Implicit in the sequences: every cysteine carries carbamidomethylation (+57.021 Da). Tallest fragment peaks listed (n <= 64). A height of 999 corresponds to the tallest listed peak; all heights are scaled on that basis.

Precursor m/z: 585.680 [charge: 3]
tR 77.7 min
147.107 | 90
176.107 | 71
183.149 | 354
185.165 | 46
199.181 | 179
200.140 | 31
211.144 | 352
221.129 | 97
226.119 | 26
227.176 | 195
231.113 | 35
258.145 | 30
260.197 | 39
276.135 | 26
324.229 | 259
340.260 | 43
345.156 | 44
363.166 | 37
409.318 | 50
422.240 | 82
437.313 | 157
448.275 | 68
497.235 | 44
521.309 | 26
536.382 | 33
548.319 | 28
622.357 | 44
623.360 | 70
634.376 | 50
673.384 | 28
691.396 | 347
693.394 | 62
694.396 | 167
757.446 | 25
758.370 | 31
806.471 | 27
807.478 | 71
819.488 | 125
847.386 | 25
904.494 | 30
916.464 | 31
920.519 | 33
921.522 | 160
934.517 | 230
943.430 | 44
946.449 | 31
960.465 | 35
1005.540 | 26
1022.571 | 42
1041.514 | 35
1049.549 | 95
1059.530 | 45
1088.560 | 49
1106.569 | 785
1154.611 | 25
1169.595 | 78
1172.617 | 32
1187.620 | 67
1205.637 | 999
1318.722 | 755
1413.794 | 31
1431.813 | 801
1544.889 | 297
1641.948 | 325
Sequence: LPIIIVGDDKGSVSTLK, 0.99
Formula: C79H139N19O25 | Monoisotopic mass: 1754.0190 Da | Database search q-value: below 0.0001 | Protein match: Uncharacterized protein (g.24733, A0A1B6GIP3) | Position in protein: 655-671 | Precursor neutral mass: 1754.018 Da | Stretches of unproven order: S12-V13, S14-T15, L16-K17
Ion assignments: 183.149 is a(2) | 199.181 is int(II-CO) | 211.144 is b(2) | 227.176 is int(II) | 260.197 is y(2) | 324.229 is b(3) | 340.260 is int(III) | 409.318 is a(4) | 437.313 is b(4) | 448.275 is y(4) | 536.382 is int(PIIIV) | 634.376 is y(6) | 673.384 is y(7)-H2O | 691.396 is y(7) | 819.488 is y(8) | 934.517 is y(9) | 1049.549 is y(10) | 1088.560 is y(11)-H2O | 1106.569 is y(11) | 1187.620 is y(12)-H2O | 1205.637 is y(12) | 1318.722 is y(13) | 1413.794 is y(14)-H2O | 1431.813 is y(14) | 1544.889 is y(15) | 1641.948 is y(16)

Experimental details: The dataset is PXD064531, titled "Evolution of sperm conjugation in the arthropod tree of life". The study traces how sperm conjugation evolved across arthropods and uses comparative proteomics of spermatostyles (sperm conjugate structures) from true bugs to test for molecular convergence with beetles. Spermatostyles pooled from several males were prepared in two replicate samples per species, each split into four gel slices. The protein sample was treated with trypsin for digestion. Data acquired on Orbitrap Fusion Lumos.